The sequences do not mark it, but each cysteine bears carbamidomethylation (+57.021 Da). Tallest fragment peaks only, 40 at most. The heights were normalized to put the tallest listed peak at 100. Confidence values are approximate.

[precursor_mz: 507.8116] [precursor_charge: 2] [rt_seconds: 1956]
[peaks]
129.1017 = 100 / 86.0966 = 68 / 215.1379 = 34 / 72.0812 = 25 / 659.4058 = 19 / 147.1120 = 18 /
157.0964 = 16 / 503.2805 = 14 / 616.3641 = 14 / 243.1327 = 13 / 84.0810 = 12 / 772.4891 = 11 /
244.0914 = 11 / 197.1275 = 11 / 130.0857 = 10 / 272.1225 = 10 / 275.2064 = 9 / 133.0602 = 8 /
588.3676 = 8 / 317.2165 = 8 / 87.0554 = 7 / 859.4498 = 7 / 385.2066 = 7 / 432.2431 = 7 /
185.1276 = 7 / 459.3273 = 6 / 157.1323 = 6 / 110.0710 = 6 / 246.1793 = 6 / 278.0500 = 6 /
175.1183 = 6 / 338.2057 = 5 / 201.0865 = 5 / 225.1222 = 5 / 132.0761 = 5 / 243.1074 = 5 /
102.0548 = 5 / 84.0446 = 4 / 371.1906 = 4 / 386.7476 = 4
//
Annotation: 147.11 y(1) +K, 275.21 y(2) +K, 459.33 y(4) +AL, 588.37 y(5) +E, 659.41 y(6) +A, 772.49 y(7) +L, 386.75 y(7)²⁺, 243.13 b(2) +EL, 129.10 y(1)-H2O, 130.09 y(1)-NH3, 225.12 b(2)-H2O, 338.21 b(3)-H2O, 102.05 a(1), 215.14 a(2), 157.13 LA-CO internal, 185.13 LA internal, 201.09 AE internal, 272.12 AEA internal, 385.21 LAEA internal, 84.04 imm(E-H2O), 84.08 imm(K-NH3), 86.10 imm(L/I)
Proposed sequence: ELLAEALKK 99%
Protein match: Acetoacetate metabolism regulatory protein AtoC (atoC, A0A0K2G9H9)
Residues: 17-25
Protein's organism: Nitrospira moscoviensis
Observed mass: 1013.609 Da
Stretches of unproven order: E1-L2, A6-L7

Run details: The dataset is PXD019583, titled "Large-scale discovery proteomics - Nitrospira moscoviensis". The specimen is from Nitrospira moscoviensis. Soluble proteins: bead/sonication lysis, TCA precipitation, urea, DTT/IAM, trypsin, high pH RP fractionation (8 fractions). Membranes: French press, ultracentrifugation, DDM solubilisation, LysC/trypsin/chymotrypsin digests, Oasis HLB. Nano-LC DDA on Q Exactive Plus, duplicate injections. Conditions of this sample: run type: fraction series; strain: M-1; genome: NZ_CP011801.1; material: cells; medium: NOB mineral salts medium with nitrite; setting: membrane bioreactor, steady state; extract: soluble protein fraction, high pH reversed-phase fractionated; fraction: high pH fraction 3. The proteins underwent trypsin digestion.